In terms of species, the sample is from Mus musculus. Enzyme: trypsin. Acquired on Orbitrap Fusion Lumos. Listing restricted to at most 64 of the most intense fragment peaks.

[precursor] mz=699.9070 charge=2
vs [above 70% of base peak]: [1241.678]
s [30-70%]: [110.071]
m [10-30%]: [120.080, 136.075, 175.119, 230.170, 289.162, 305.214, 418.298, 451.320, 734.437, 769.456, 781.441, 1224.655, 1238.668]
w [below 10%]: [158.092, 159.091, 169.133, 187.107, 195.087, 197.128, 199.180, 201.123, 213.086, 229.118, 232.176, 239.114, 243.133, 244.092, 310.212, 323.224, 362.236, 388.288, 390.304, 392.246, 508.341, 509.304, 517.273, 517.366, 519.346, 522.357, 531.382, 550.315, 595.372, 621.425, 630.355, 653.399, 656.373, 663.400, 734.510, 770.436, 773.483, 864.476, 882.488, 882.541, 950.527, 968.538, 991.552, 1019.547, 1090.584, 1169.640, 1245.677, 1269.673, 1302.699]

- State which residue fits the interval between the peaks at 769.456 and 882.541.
  The gap equals 113.085 and corresponds to leucine or isoleucine (L/I), which has a residue mass of 113.084.

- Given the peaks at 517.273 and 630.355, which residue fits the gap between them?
  The residue matching the gap of 113.082 is leucine or isoleucine (L/I), residue mass 113.084.

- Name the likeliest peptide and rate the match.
  (+304.21)-GFFLLVEGGR
ID confidence: 99%
Alternative assignments: none

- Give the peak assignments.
  175.119 y1 +R | 289.162 y3 +GG | 517.273 y5 +VE | 630.355 y6 +L | 362.236 b1 +(+304.21)-G | 509.304 b2 +F | 656.373 b3 +F | 769.456 b4 +L | 882.541 b5 +L | 158.092 y1-NH3 | 120.080 imm(F) | 305.214 cleaved tag

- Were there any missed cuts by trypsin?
  Zero.

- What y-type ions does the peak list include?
  y1, y3, y5 and y6.